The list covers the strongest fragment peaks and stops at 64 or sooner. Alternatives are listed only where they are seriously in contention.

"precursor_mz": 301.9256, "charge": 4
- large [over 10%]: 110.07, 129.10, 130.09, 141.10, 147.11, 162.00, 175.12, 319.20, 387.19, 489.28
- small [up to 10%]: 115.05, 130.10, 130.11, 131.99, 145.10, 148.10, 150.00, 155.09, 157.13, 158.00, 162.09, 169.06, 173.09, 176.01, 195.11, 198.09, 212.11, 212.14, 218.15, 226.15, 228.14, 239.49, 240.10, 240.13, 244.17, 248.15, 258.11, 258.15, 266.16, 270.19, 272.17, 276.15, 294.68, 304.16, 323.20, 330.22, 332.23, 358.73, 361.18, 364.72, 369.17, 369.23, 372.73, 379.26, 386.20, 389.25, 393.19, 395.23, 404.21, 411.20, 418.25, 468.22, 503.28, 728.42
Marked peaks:
- 147.11: y1 +K
- 276.15: y2 +E
- 404.21: y3 +Q
- 503.28: y4 +V
- 266.16: b2 +HK
- 129.10: y1-H2O
- 130.09: y1-NH3
- 258.15: y2-H2O
- 386.20: y3-H2O
- 387.19: y3-NH3
- 248.15: b2-H2O
- 110.07: imm H
Peptide: HKPPK(gg)VQEK
Match confidence: 65%
Not ruled out: HK(gg)PPKVQEK, probability 35%

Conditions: Sample: Mus musculus. Experimental condition: material: tibialis anterior muscle (pooled); extract: diGly (K-ε-GG) ubiquitin remnant peptide enrichment. Proteins were subjected to digestion with trypsin. Spectra were acquired by HCD fragmentation; the instrument was Orbitrap Fusion Lumos.